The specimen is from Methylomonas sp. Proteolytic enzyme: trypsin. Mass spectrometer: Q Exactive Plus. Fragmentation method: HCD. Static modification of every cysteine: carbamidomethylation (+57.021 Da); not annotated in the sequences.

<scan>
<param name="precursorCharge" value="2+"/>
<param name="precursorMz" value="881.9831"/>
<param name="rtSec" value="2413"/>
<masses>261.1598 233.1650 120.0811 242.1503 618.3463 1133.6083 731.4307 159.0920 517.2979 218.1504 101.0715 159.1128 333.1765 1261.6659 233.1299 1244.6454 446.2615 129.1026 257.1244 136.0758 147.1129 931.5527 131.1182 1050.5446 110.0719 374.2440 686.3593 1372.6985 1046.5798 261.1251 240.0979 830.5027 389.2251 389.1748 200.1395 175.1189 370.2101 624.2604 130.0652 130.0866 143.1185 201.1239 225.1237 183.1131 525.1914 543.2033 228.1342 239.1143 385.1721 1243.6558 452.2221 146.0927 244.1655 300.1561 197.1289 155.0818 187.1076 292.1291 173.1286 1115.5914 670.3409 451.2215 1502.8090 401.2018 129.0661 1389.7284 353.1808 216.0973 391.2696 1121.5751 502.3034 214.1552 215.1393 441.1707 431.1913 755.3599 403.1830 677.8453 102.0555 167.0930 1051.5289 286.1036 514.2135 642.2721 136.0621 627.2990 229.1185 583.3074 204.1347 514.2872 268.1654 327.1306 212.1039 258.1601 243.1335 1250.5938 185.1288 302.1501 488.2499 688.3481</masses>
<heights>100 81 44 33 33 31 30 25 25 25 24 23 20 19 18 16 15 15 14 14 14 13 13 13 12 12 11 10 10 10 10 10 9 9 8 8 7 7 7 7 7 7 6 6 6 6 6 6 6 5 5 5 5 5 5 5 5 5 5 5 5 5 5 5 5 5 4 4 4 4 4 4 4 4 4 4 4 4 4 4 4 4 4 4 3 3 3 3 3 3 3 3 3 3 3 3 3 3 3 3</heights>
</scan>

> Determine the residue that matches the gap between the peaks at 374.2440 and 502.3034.
For a gap of 128.0594, the match is glutamine (Q), with residue mass 128.0586.

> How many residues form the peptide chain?
Its length is 16 residues.

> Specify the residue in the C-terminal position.
Lysine (K).

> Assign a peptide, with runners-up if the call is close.
IFLQQSDTVLTALDAK
Confidence: 99%
Competing matches: none found

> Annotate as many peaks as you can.
m/z 261.1598: b2
m/z 233.1650: a2
m/z 120.0811: immonium F
m/z 242.1503: internal-LQ
m/z 618.3463: y6
m/z 1133.6083: y11
m/z 731.4307: y7
m/z 517.2979: y5
m/z 218.1504: y2
m/z 101.0715: immonium Q
m/z 333.1765: y3
m/z 1261.6659: y12
m/z 1244.6454: y12-NH3
m/z 446.2615: y4
m/z 129.1026: y1-H2O
m/z 257.1244: internal-QQ
m/z 147.1129: y1
m/z 931.5527: y9
m/z 374.2440: b3
m/z 686.3593: y13-H2O^2
m/z 1372.6985: y13-NH3
m/z 1046.5798: y10
m/z 830.5027: y8
m/z 200.1395: y2-H2O
m/z 370.2101: internal-LQQ
m/z 130.0866: y1-NH3
m/z 201.1239: y2-NH3
m/z 1243.6558: y12-H2O
m/z 300.1561: internal-ALD
m/z 197.1289: internal-LT-H2O
m/z 1115.5914: y11-H2O
m/z 1502.8090: y14
m/z 401.2018: internal-TALD
m/z 1389.7284: y13
m/z 216.0973: internal-QS
m/z 502.3034: b4
m/z 214.1552: internal-LQ-CO
m/z 215.1393: internal-LT
m/z 403.1830: internal-SDTV
m/z 229.1185: internal-LD
m/z 185.1288: internal-AL

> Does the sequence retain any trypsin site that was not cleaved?
Zero.

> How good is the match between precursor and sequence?
Error in ppm: +0.2 (calculated m/z 881.9829).

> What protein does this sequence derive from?
PQQ-dependent dehydrogenase (Methanol/ethanol family) (EDE11_10332, A0ABY2CQW4, Methylomonas methanica), residues 144 to 159; the same sequence is also encoded elsewhere (other genes: 4).

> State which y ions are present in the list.
y1, y2, y3, y4, y5, y6, y7, y8, y9, y10, y11, y12, y13 and y14.